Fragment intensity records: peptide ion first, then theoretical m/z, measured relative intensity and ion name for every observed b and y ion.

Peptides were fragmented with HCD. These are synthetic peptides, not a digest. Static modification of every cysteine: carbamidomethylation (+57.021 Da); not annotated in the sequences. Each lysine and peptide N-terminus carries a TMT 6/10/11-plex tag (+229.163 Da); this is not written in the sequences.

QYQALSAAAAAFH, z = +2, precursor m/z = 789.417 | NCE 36
156.077, 1.000 [y1]
303.145, 0.260 [y2]
358.229, 0.120 [b1]
374.182, 0.080 [y3]
445.219, 0.040 [y4]
516.257, 0.020 [y5]
521.292, 0.080 [b2]
587.294, 0.020 [y6]
649.351, 0.160 [b3]
720.388, 0.280 [b4]
745.363, 0.010 [y8]
833.472, 0.200 [b5]
920.504, 0.120 [b6]
991.541, 0.120 [b7]
1062.578, 0.150 [b8]
1133.615, 0.140 [b9]
1204.652, 0.120 [b10]
1275.689, 0.080 [b11]
1422.758, 0.020 [b12]

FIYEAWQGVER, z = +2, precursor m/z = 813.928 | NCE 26
175.119, 0.820 [y1]
304.162, 0.070 [y2]
377.239, 1.000 [b1]
460.251, 0.180 [y4]
490.323, 0.800 [b2]
588.310, 0.110 [y5]
653.386, 0.310 [b3]
774.389, 0.210 [y6]
782.429, 0.690 [b4]
845.426, 0.600 [y7]
853.466, 0.510 [b5]
974.469, 0.300 [y8]
1039.545, 0.240 [b6]
1137.532, 0.710 [y9]
1167.604, 0.260 [b7]
1250.616, 0.570 [y10]
1323.693, 0.110 [b9]
1452.736, 0.270 [b10]

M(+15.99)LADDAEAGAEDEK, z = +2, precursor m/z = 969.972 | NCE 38
376.276, 0.570 [y1]
377.206, 0.220 [b1]
490.290, 0.060 [b2]
505.318, 1.000 [y2]
561.327, 0.050 [b3]
620.345, 0.310 [y3]
676.354, 0.050 [b4]
749.388, 0.180 [y4]
791.381, 0.110 [b5]
820.425, 0.140 [y5]
877.446, 0.310 [y6]
948.484, 0.310 [y7]
991.460, 0.040 [b7]
1077.526, 0.110 [y8]
1148.563, 0.290 [y9]
1263.590, 0.150 [y10]
1378.617, 0.120 [y11]
1449.654, 0.080 [y12]

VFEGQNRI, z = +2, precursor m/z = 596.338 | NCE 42
132.102, 0.050 [y1]
288.203, 0.120 [y2]
329.239, 1.000 [b1]
402.246, 0.060 [y3]
476.307, 0.670 [b2]
530.305, 0.040 [y4]
530.790, 0.150 [b7++]
587.326, 0.590 [y5]
605.350, 0.740 [b3]
662.371, 0.470 [b4]
716.369, 0.120 [y6]
790.430, 0.360 [b5]
863.437, 0.500 [y7]
904.473, 0.290 [b6]

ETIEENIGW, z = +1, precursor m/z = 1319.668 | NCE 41
205.097, 0.020 [y1]
262.119, 0.020 [y2]
359.213, 0.890 [b1]
460.260, 1.000 [b2]
573.345, 0.380 [b3]
702.387, 0.620 [b4]
831.430, 0.270 [b5]
945.473, 0.100 [b6]

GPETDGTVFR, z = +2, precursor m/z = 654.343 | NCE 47
175.119, 1.000 [y1]
287.192, 0.420 [b1]
322.187, 0.170 [y2]
384.244, 0.040 [b2]
421.256, 0.060 [y3]
513.287, 0.260 [b3]
522.303, 0.020 [y4]
579.325, 0.660 [y5]
614.335, 0.080 [b4]
694.352, 0.030 [y6]
729.362, 0.240 [b5]
786.383, 0.180 [b6]
795.400, 0.050 [y7]
887.431, 0.090 [b7]
924.442, 0.020 [y8]
1021.495, 0.020 [y9]

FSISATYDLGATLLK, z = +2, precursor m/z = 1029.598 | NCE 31
376.276, 0.780 [y1]
377.239, 0.430 [b1]
464.271, 0.350 [b2]
489.360, 0.430 [y2]
577.355, 0.520 [b3]
602.444, 0.220 [y3]
664.387, 0.440 [b4]
703.492, 0.340 [y4]
735.424, 0.380 [b5]
774.529, 0.080 [y5]
831.550, 0.530 [y6]
836.472, 0.330 [b6]
944.634, 0.960 [y7]
999.535, 0.200 [b7]
1059.661, 0.330 [y8]
1114.562, 1.000 [b8]
1222.724, 0.300 [y9]
1227.646, 0.340 [b9]
1284.667, 0.070 [b10]
1323.772, 0.350 [y10]
1355.704, 0.250 [b11]
1394.809, 0.300 [y11]
1456.752, 0.170 [b12]
1481.841, 0.550 [y12]
1569.836, 0.190 [b13]
1594.925, 0.130 [y13]
1681.957, 0.270 [y14]
1682.920, 0.320 [b14]

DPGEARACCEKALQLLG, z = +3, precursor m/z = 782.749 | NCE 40
189.123, 0.070 [y2]
345.197, 1.000 [b1]
428.230, 0.040 [b6++]
442.250, 0.020 [b2]
499.271, 0.060 [b3]
628.314, 0.180 [b4]
688.300, 0.030 [b10++]
699.351, 0.050 [b5]
859.966, 0.030 [y13++]
866.929, 0.020 [b11++]
1001.524, 0.100 [y16++]
1023.019, 0.010 [b14++]
1375.593, 0.010 [b10]